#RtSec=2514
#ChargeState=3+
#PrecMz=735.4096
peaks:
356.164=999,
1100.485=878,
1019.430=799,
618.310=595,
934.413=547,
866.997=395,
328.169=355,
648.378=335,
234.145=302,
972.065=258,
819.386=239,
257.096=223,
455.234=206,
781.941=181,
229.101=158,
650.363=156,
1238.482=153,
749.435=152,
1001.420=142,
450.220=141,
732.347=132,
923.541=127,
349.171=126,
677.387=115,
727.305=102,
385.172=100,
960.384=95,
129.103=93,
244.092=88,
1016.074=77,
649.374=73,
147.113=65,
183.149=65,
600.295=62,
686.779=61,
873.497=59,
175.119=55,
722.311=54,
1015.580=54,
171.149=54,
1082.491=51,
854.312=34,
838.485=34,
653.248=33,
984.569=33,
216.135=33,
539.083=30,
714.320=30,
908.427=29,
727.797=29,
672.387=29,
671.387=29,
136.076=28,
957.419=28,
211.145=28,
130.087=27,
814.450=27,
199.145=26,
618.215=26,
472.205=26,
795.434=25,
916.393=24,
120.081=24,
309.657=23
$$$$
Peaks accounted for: 175.12 is y1 +R | 650.36 is y6 | 749.44 is y7 +V | 781.94 is y15 2+ | 838.49 is y16 2+ +I | 867.00 is y17 2+ +G | 923.54 is y18 2+ +L | 972.07 is y19 2+ +P | 648.38 is y19 3+ | 1015.58 is y20 2+ +S | 677.39 is y20 3+ | 244.09 is b3-H2O | 120.08 is immonium F | 1016.07 is y20 2+ M+1
Leading candidate: SSSPLGISVRAANSKVAFSAVR (prob. 0.90)
Modified residues: none
Chemical formula: C95H162N30O30
Theoretical neutral mass: 2203.2073 Da
Mass error: -0.2 ppm
Matched intensity: 21%
Protein match: Cerebellin-4 (CBLN4, Q9NTU7)
Position in protein: 56-77
Order not shown by the fragments: S8-K15, A17-V21

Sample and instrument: Sample from Homo sapiens. Fragmentation by HCD.